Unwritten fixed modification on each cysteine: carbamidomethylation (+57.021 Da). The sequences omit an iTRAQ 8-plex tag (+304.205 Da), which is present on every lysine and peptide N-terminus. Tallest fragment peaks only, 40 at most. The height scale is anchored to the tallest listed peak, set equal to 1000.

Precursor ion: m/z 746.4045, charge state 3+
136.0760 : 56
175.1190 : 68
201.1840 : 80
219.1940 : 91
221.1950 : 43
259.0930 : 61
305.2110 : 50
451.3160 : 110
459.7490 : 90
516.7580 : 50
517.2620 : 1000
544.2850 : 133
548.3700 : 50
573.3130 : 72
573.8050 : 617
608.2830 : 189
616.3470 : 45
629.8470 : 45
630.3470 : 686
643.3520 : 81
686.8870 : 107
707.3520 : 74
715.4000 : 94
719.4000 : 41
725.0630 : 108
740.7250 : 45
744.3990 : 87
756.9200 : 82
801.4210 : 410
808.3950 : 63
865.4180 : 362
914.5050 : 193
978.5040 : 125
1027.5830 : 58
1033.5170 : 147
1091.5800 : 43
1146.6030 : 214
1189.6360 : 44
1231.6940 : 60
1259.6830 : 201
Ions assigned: y1 +R at 175.1190, y6 at 608.2830, y7 +V at 707.3520, y8 +T at 808.3950, y9 +G at 865.4180, y10 +I at 978.5040, y11 +L at 1091.5800, b5++ at 459.7490, b6 +D at 1033.5170, b6++ at 517.2620, b7 +I at 1146.6030, b7++ at 573.8050, b8 +L at 1259.6830, b8++ at 630.3470, b9++ +I at 686.8870, b10++ +G at 715.4000, y6-CH4SO at 544.2850, y7-CH4SO at 643.3520, y8-CH4SO at 744.3990, y9-CH4SO at 801.4210, y10-CH4SO at 914.5050, y11-CH4SO at 1027.5830, b11-H2O++ at 756.9200, a8 at 1231.6940, p-CH4SO+++ at 725.0630, p-NH3+++ at 740.7250, whole tag at 305.2110
ID: VRNEDDILIGTVGGM[Oxidation]ATR, 0.99
Elemental formula: C86[13C]7H161N28[15N]O32S; Monoisotopic mass: 2236.1788 Da; Error: +5.7 ppm; Share of listed intensity explained: 87%; Protein match: DNA topoisomerase (ATP-hydrolyzing) (PTTT1_LOCUS42952, A0A8J9SGA2); Protein positions: 655-672; Taxon: Phaeodactylum tricornutum; Measured neutral mass: 2236.192 Da

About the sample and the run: Source organism: Phaeodactylum tricornutum. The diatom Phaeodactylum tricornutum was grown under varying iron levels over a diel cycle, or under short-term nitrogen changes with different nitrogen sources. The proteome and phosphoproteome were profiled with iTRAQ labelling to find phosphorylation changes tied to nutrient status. Sample details: material: cells. The enzyme used for digestion was trypsin. Data were collected on LTQ Orbitrap Velos.